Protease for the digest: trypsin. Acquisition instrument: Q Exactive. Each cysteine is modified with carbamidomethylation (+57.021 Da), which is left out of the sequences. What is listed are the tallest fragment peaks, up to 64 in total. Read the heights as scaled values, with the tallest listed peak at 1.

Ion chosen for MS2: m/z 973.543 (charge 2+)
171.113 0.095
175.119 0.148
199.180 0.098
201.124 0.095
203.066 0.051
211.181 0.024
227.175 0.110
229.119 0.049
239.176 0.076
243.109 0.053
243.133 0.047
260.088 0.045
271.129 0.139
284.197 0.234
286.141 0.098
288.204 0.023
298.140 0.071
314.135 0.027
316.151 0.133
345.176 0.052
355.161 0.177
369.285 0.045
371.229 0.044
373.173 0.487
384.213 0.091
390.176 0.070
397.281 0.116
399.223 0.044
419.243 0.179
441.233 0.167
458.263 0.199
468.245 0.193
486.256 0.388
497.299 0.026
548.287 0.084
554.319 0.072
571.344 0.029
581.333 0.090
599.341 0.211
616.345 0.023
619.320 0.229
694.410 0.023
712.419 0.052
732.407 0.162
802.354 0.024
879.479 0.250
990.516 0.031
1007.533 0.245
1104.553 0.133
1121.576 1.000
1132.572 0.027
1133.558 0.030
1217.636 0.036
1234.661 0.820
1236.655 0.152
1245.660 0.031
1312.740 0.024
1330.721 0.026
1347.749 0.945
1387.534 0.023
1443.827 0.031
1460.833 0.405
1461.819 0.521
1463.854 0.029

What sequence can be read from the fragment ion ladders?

Taking the precursor at m/z 973.543 with its charge of 2+, we get a neutral mass of 1945.071 Da.

y ladder, read from the C-terminal end, beginning with water plus a proton (19.018):
y1 175.119: +156.101 = R
y2 288.204: +113.085 = L/I
y3 419.243: +131.039 = M
y4 548.287: +129.044 = E
y5 619.320: +71.033 = A
y6 732.407: +113.087 = L/I
y7 879.479: +147.072 = F
y8 1007.533: +128.054 = Q
y9 1121.576: +114.043 = N
y10 1234.661: +113.085 = L/I
y11 1347.749: +113.088 = L/I
y12 1460.833: +113.084 = L/I
Interval from the last y ion to the full peptide (MH+): 485.25 = a stretch that the mass alone does not identify

b series, reading in from the N-terminus, initial value a proton (1.007):
b2 203.066: +202.059 = a gap that fits A + M, or D + S (order open)
b3 316.151: +113.085 = L/I
b4 373.173: +57.022 = G
b5 486.256: +113.083 = L/I
b6 599.341: +113.085 = L/I
b7 712.419: +113.078 = L/I

Reading, N- to C-terminus: [gap 202.059]LGLLLLNQFLAEMLR (unresolved stretches are given as masses). L is written for L/I.

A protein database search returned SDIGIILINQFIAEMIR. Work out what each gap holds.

202.059 = SD (calculated 202.059)
The peptide's calculated mass is 1945.071 Da.

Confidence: near certain
Peak labels:
175.119: y1
288.204: y2
419.243: y3
548.287: y4
619.320: y5
732.407: y6
879.479: y7
1007.533: y8
1121.576: y9
1234.661: y10
1347.749: y11
1460.833: y12
203.066: b2
316.151: b3
373.173: b4
486.256: b5
599.341: b6
712.419: b7
990.516: y8-NH3
1104.553: y9-NH3
1217.636: y10-NH3
1330.721: y11-NH3
298.140: b3-H2O
355.161: b4-H2O
468.245: b5-H2O
581.333: b6-H2O
694.410: b7-H2O
345.176: a4
458.263: a5
571.344: a6
171.113: IG internal
199.180: II-CO internal
201.124: DI-CO internal
227.175: II internal
229.119: DI internal
243.109: NQ internal
284.197: IGI internal
286.141: DIG internal
390.176: NQF internal
397.281: IGII internal
399.223: DIGI internal